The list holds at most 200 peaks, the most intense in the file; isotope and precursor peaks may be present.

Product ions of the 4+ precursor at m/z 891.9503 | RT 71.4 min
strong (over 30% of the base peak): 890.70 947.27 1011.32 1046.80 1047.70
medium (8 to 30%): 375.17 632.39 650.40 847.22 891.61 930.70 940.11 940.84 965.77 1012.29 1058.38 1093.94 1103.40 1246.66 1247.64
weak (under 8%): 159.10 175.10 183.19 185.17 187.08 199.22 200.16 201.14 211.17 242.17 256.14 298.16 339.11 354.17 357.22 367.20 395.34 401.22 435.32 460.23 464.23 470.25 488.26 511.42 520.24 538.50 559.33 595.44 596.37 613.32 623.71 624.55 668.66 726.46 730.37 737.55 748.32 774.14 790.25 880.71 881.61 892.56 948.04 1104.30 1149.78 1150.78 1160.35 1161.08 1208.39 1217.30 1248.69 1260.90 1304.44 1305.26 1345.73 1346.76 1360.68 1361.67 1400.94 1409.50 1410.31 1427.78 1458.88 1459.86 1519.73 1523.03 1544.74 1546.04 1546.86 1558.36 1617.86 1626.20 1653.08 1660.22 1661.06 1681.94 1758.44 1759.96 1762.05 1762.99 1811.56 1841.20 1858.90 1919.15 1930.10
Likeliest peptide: SVS[+79.9663]PSPLPLSSNNIAQISNGQQLMSQPQLHRR
Match confidence: 0.85
Other possibilities: SVSPS[+79.9663]PLPLSSNNIAQISNGQQLMSQPQLHRR (0.10)
Positional isomers that this scan does not fully resolve.
Calculated mass: 3563.7668 Da
Error: +1.5 ppm
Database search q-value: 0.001
Protein: Kinesin-like protein KIF23 (Kif23, E9Q5G3)
Position in protein: 683-714
Observed mass: 3563.772 Da
Stretches of unproven order: S1-V2, P4-L7, P8-L9, I17-S18, N19-Q22, L23-M24, S25-R32
Fragment annotation under the best match: 1046.80 -> y18++, 1011.32 -> y17++, 947.27 -> y16++, 1093.94 -> y19-H2O++, 940.11 -> y25+++, 1246.66 -> b12, 1247.64 -> b12 iso1, 1103.40 -> y19++, 650.40 -> b7-H3PO4, 847.22 -> y14++, 375.17 -> b7++, 748.32 -> b7, 1304.44 -> y23++, 354.17 -> b3, 159.10 -> a2, 730.37 -> b7-H2O, 1150.78 -> b22++, 1260.90 -> y22++, 520.24 -> b5-H2O, 1217.30 -> y21++, 187.08 -> b2, 256.14 -> b3-H3PO4, 511.42 -> y8++, 1409.50 -> y25++

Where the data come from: In terms of species, the sample is from Mus musculus. The proteins were cleaved with trypsin. Acquisition details: instrument Orbitrap Fusion, fragmentation HCD. Fragment m/z values are accurate only to about 0.5.